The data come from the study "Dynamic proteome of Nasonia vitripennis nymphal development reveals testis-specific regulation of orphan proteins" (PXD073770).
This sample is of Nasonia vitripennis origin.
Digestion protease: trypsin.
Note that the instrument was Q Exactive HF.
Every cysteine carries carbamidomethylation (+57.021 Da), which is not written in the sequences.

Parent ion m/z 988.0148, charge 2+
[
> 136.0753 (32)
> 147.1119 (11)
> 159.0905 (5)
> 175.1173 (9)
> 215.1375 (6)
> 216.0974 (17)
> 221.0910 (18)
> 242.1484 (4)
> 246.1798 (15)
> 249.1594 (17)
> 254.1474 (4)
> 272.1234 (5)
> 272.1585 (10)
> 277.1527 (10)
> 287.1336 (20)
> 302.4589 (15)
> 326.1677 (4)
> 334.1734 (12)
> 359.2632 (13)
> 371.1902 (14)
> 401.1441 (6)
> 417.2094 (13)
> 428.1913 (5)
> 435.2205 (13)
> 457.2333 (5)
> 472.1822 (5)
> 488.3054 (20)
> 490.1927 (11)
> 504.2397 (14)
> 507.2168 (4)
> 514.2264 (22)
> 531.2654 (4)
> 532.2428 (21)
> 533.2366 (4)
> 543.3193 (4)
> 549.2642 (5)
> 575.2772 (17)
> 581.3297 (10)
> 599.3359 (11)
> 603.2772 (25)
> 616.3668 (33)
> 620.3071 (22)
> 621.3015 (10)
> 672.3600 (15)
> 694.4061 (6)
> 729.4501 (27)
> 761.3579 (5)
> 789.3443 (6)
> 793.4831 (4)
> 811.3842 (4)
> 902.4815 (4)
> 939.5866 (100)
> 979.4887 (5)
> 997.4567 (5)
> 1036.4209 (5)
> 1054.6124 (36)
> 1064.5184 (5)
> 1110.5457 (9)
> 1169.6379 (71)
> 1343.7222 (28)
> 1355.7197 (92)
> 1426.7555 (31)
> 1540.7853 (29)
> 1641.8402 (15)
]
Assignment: YGITNAWDDPIIQELVK, probability 99%
Calculated mass: 1974.0098 Da
Share of listed intensity explained: 76%
Cleavages seen: 14 of 16
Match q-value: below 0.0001
Measured neutral mass: 1974.015 Da
What each peak is: y1 at 147.1119, y2 at 246.1798, y3 at 359.2632, y4 at 488.3054, y5 at 616.3668, y6 at 729.4501, y8 at 939.5866, y9 at 1054.6124, y10 at 1169.6379, y11 at 1355.7197, y12 at 1426.7555, y13 at 1540.7853, y14 at 1641.8402, b2 at 221.0910, b3 at 334.1734, b4 at 435.2205, b5 at 549.2642, b6 at 620.3071, b9 at 1036.4209, y5-NH3 at 599.3359, b4-H2O at 417.2094, b5-NH3 at 532.2428, b6-NH3 at 603.2772, b7-NH3 at 789.3443, precursor-NH3++ at 979.4887, internal-IT at 215.1375, internal-TN at 216.0974, internal-IQ at 242.1484, internal-GIT-H2O at 254.1474, internal-GIT at 272.1585, internal-TNA at 287.1336, internal-DPI at 326.1677, internal-IQE at 371.1902, internal-PIIQE at 581.3297, internal-PIIQEL at 694.4061, Y immonium at 136.0753, W immonium at 159.0905